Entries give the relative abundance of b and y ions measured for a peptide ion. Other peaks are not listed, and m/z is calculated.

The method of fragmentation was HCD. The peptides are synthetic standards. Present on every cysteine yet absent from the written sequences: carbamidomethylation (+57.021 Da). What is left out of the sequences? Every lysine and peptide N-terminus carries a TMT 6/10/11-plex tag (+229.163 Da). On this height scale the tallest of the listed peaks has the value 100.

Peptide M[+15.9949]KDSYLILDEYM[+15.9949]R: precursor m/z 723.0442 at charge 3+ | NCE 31
[175.119,34] = y1
[367.735,3] = b2 2+
[377.206,3] = b1
[425.249,100] = b3 2+
[468.765,16] = b4 2+
[485.218,25] = y3
[606.839,73] = b6 2+
[614.260,57] = y4
[663.381,79] = b7 2+
[719.923,24] = b8 2+
[729.287,18] = y5
[777.436,92] = b9 2+
[841.957,50] = b10 2+
[842.371,19] = y6
[895.963,12] = y12 2+
[923.489,15] = b11 2+
[955.455,25] = y7
[997.007,9] = b12 2+
[1068.539,13] = y8
[1231.603,7] = y9
[1318.635,34] = y10

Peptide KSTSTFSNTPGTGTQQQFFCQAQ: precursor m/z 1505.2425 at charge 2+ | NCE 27
[346.172,5] = y3
[506.203,16] = y4
[587.428,23] = b1
[653.271,14] = y5
[674.460,8] = b2
[775.508,9] = b3
[800.340,16] = y6
[862.540,6] = b4
[928.398,16] = y7
[963.588,8] = b5
[1041.547,9] = b16 2+
[1056.457,9] = y8
[1105.576,26] = b17 2+
[1110.656,18] = b6
[1179.110,39] = b18 2+
[1184.515,6] = y9
[1197.688,12] = b7
[1252.645,47] = b19 2+
[1311.731,33] = b8
[1332.660,27] = b20 2+
[1342.584,7] = y11
[1396.689,56] = b21 2+
[1412.779,100] = b9
[1432.208,85] = b22 2+
[1597.706,49] = y14
[1667.901,7] = b12

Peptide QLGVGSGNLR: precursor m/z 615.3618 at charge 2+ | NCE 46
[175.119,93] = y1
[288.203,14] = y2
[358.229,100] = b1
[459.267,8] = y4
[471.313,30] = b2
[528.334,77] = b3
[546.299,5] = y5
[603.321,13] = y6
[627.403,23] = b4
[684.424,18] = b5
[702.389,4] = y7
[759.411,16] = y8
[771.456,8] = b6
[828.478,8] = b7
[872.495,13] = y9
[942.521,7] = b8

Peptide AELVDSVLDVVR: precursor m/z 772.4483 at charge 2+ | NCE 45
[175.119,86] = y1
[274.187,16] = y2
[301.207,45] = b1
[373.256,100] = y3
[430.250,71] = b2
[488.283,9] = y4
[543.334,54] = b3
[642.402,28] = b4
[700.435,8] = y6
[757.429,70] = b5
[787.467,56] = y7
[844.461,41] = b6
[902.494,7] = y8
[943.530,12] = b7
[1001.563,8] = y9
[1114.647,7] = y10
[1171.641,13] = b9

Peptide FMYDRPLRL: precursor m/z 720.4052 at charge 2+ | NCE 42
[132.102,3] = y1
[288.203,11] = y2
[327.724,6] = y5 2+
[377.239,66] = b1
[471.739,9] = b5 2+
[498.340,32] = y4
[508.279,53] = b2
[576.807,5] = b7 2+
[654.441,40] = y5
[654.858,14] = b8 2+
[671.342,22] = b3
[786.369,100] = b4
[942.471,4] = b5
[1152.607,14] = b7

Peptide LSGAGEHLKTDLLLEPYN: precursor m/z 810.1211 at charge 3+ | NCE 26
[133.061,2] = y1
[296.124,9] = y2
[343.254,1] = b1
[393.177,70] = y3
[441.238,2] = b7 2+
[522.219,7] = y4
[635.304,2] = y5
[676.409,6] = b9 2+
[726.932,1] = b10 2+
[744.409,2] = b6
[784.446,13] = b11 2+
[840.988,11] = b12 2+
[897.530,19] = b13 2+
[954.072,27] = b14 2+
[1018.593,100] = b15 2+

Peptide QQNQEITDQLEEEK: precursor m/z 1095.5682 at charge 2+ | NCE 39
[358.229,100] = b1
[376.276,92] = y1
[486.287,49] = b2
[505.318,48] = y2
[600.330,36] = b3
[634.361,38] = y3
[728.389,28] = b4
[763.404,25] = y4
[857.431,59] = b5
[876.488,15] = y5
[970.516,20] = b6
[1004.546,21] = y6
[1071.563,7] = b7
[1119.573,10] = y7
[1186.590,26] = b8
[1220.621,15] = y8
[1314.649,7] = b9
[1333.705,6] = y9
[1427.733,3] = b10
[1462.747,2] = y10
[1556.775,2] = b11

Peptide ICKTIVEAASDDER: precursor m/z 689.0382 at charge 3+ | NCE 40
[175.119,38] = y1
[304.162,100] = y2
[343.254,15] = b1
[419.188,16] = y3
[430.775,6] = b3 2+
[481.299,22] = b4 2+
[503.285,5] = b2
[534.215,1] = y4
[537.841,26] = b5 2+
[587.375,18] = b6 2+
[621.247,3] = y5
[651.896,30] = b7 2+
[687.415,14] = b8 2+
[692.285,5] = y6
[722.934,6] = b9 2+
[763.322,12] = y7
[766.450,2] = b10 2+
[823.963,4] = b11 2+
[860.543,1] = b3
[861.930,6] = y13 2+
[881.477,8] = b12 2+
[892.364,9] = y8
[945.998,3] = b13 2+
[961.591,3] = b4
[991.433,11] = y9
[1074.675,2] = b5
[1104.517,5] = y10
[1205.564,5] = y11

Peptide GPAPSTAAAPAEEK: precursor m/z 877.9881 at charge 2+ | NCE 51
[287.192,100] = b1
[376.276,33] = y1
[384.244,28] = b2
[455.282,55] = b3
[505.318,15] = y2
[552.334,1] = b4
[634.361,6] = y3
[639.366,11] = b5
[705.398,4] = y4
[740.414,16] = b6
[802.451,14] = y5
[811.451,15] = b7
[873.488,2] = y6
[882.488,8] = b8
[953.525,3] = b9

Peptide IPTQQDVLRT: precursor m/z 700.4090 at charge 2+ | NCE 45
[276.167,12] = y2
[343.254,100] = b1
[389.251,12] = y3
[440.307,3] = b2
[488.319,66] = y4
[541.355,19] = b3
[603.346,9] = y5
[731.405,8] = y6
[797.472,2] = b5
[859.463,12] = y7
[912.499,27] = b6
[960.511,10] = y8
[1011.567,3] = b7
[1057.564,31] = y9

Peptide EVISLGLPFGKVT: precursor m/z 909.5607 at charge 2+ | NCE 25
[359.213,21] = b1
[458.281,34] = b2
[571.365,42] = b3
[576.392,4] = y3
[633.413,7] = y4
[658.397,20] = b4
[771.481,35] = b5
[780.482,4] = y5
[800.497,35] = b11 2+
[828.503,23] = b6
[850.032,77] = b12 2+
[877.534,100] = y6
[941.587,71] = b7
[990.619,11] = y7
[1047.640,32] = y8
[1160.724,5] = y9
[1247.756,18] = y10
[1360.840,10] = y11
[1459.909,5] = y12